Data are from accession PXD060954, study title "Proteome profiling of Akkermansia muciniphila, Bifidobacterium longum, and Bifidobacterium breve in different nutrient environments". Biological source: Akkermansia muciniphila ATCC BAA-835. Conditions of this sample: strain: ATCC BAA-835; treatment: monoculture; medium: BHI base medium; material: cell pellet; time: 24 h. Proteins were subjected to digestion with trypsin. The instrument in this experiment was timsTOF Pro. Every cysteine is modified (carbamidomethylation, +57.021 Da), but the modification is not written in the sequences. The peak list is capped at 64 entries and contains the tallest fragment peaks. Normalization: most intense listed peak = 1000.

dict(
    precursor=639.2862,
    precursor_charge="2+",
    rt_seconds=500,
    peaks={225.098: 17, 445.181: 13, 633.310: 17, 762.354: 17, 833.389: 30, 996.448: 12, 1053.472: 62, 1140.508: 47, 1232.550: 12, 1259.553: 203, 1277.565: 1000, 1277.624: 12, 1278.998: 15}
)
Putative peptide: HSGYAENACLR
Confidence: 0.90
Chemical formula: C52H80N18O18S | Explained intensity: 83% | Cleavages seen: 6 of 10 | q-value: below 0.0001 | Protein's organism: Akkermansia muciniphila | Precursor neutral mass: 1276.558 Da | Order not fixed by the main ion series: N7-R11
What each peak is:
y5	633.310
y6	762.354
y7	833.389
y8	996.448
y9	1053.472
y10	1140.508
b2	225.098
b4	445.181
precursor	1277.565